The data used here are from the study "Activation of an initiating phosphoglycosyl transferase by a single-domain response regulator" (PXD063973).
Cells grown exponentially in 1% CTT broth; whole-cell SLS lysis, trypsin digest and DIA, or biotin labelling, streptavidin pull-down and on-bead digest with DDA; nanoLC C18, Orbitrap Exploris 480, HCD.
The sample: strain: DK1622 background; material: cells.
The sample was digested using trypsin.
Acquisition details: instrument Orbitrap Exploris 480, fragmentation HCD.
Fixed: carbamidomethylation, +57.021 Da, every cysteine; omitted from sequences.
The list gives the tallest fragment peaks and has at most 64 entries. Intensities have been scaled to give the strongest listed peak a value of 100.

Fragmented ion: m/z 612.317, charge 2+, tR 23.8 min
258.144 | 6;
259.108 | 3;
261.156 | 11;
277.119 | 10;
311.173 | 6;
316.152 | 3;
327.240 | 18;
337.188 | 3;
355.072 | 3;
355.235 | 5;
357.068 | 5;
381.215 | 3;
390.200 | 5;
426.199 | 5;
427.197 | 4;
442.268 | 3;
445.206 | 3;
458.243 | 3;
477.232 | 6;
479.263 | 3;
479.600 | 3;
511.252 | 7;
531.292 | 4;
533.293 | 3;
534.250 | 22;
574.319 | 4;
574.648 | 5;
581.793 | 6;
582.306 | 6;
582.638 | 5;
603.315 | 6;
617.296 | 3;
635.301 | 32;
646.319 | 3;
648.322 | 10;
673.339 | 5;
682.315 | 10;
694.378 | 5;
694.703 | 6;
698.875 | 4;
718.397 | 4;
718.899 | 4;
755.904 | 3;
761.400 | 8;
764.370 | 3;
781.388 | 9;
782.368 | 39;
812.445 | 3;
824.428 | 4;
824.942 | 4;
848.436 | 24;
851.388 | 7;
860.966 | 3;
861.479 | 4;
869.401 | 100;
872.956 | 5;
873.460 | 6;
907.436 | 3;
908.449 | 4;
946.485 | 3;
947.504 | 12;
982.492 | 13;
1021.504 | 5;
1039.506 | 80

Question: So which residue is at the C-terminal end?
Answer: Residue: lysine (K).

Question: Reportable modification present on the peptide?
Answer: No modification to report.

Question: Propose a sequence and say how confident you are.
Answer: ALGLSFTGSEGGK (prob. 99%)

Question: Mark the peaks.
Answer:
m/z 261.156: y_3
m/z 390.200: y_4
m/z 477.232: y_5
m/z 534.250: y_6
m/z 635.301: y_7
m/z 782.368: y_8
m/z 869.401: y_9
m/z 982.492: y_10
m/z 1039.506: y_11
m/z 355.235: b_4
m/z 442.268: b_5
m/z 617.296: y_7-H2O
m/z 851.388: y_9-H2O
m/z 426.199: y_9-H2O 2+
m/z 1021.504: y_11-H2O
m/z 511.252: y_11-H2O 2+
m/z 327.240: a_4
m/z 603.315: p-H2O 2+
m/z 258.144: GLS internal

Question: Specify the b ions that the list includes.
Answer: b4 and b5.

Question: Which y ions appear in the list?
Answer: y3, y4, y5, y6, y7, y8, y9, y10 and y11.

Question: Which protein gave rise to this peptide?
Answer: AsmA family protein (MXAN_0182, Q1DFV8), residues 299 to 311.

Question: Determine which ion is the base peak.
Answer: It is y_9 at m/z 869.401: the last 9 residues (SFTGSEGGK), charge 1+.